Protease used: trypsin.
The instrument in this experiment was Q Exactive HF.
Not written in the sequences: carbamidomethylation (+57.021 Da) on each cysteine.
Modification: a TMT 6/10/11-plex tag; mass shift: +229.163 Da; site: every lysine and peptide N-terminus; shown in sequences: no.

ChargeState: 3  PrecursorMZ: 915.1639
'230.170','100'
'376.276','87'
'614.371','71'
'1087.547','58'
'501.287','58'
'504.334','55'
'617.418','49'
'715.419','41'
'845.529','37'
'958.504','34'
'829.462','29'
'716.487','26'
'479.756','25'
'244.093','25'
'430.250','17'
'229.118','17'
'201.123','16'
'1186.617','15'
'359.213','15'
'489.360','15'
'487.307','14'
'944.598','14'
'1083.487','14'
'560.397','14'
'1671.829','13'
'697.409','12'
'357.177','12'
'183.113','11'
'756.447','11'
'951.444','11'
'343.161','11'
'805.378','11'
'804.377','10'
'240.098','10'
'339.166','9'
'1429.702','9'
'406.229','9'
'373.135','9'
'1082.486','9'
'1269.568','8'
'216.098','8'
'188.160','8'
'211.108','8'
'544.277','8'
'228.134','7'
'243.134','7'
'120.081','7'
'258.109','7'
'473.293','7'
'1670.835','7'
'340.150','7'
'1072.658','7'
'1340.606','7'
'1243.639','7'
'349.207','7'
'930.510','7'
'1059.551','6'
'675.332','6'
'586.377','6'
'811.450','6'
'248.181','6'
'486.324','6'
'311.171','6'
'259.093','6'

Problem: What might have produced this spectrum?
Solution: EAALTNEEVGADLEQVEVLQK
Match confidence: very strong, 99%
Also possible: nothing close

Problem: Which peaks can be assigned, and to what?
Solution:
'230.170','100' cleaved tag
'376.276','87' y1
'614.371','71' b4
'1087.547','58' b8
'501.287','58' b3
'504.334','55' y2
'617.418','49' y3
'715.419','41' b5
'845.529','37' y5
'958.504','34' b7
'829.462','29' b6
'716.487','26' y4
'479.756','25' unassigned
'244.093','25' internal-NE
'430.250','17' b2
'229.118','17' internal-EV
'201.123','16' internal-EV-CO
'1186.617','15' b9
'359.213','15' b1
'489.360','15' unassigned
'487.307','14' y2-NH3
'944.598','14' y6
'1083.487','14' unassigned
'560.397','14' unassigned
'1671.829','13' b14
'697.409','12' b5-H2O
'357.177','12' internal-EQV
'183.113','11' unassigned
'756.447','11' unassigned
'951.444','11' unassigned
'343.161','11' internal-VGAD
'805.378','11' unassigned
'804.377','10' unassigned
'240.098','10' internal-EQ-H2O
'339.166','9' internal-EQV-H2O
'1429.702','9' b12
'406.229','9' unassigned
'373.135','9' internal-NEE
'1082.486','9' unassigned
'1269.568','8' unassigned
'216.098','8' internal-TN
'188.160','8' unassigned
'211.108','8' internal-EV-H2O
'544.277','8' unassigned
'228.134','7' internal-QV
'243.134','7' internal-LE
'120.081','7' unassigned
'258.109','7' internal-EQ
'473.293','7' a3
'1670.835','7' unassigned
'340.150','7' unassigned
'1072.658','7' y7
'1340.606','7' unassigned
'1243.639','7' b10
'349.207','7' unassigned
'930.510','7' a7
'1059.551','6' a8
'675.332','6' unassigned
'586.377','6' a4
'811.450','6' b6-H2O
'248.181','6' unassigned
'486.324','6' y2-H2O
'311.171','6' unassigned
'259.093','6' internal-EE

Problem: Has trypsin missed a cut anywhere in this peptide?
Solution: No, none.

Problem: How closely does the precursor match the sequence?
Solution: m/z calculated: 915.1637. Resulting error: +0.2 ppm.